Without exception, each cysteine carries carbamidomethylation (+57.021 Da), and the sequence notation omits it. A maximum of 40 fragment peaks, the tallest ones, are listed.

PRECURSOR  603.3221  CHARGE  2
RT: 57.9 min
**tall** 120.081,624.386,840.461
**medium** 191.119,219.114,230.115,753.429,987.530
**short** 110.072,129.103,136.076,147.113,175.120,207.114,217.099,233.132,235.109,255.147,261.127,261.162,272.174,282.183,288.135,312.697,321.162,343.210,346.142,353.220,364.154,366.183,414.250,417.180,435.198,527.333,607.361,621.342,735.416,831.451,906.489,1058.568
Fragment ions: 175.120 is y1 | 272.174 is y2 | 343.210 is y3 | 414.250 is y4 | 527.333 is y5 | 624.386 is y6 | 312.697 is y6++ | 753.429 is y7 | 840.461 is y8 | 987.530 is y9 | 1058.568 is y10 | 219.114 is b2 | 366.183 is b3 | 255.147 is y2-NH3 | 607.361 is y6-NH3 | 735.416 is y7-H2O | 191.119 is a2 | 207.114 is internal FS-CO | 217.099 is internal FS-H2O | 235.109 is internal FS | 282.183 is internal PLA | 346.142 is internal FSE-H2O | 353.220 is internal PLAA | 364.154 is internal FSE | 120.081 is imm F
Possible peptides:
1. FAFSEPLAAPR	0.99
Monoisotopic mass: 1204.6241 Da
Explained intensity: 87%
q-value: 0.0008
From protein: Ubiquitin-like modifier-activating enzyme 1 (UBA1, A0A6J2E4P4)
Residues: 934-944
Specificity: one end was not made by the enzyme
Order not shown by the fragments: none

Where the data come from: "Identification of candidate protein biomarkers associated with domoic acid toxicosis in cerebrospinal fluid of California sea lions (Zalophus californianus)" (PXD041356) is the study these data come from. The analysed material came from Zalophus californianus. Experimental condition: material: cerebrospinal fluid; setting: stranded animals in rehabilitation, collected post-mortem. Cleavage enzyme: trypsin. Acquired on Orbitrap Fusion Lumos.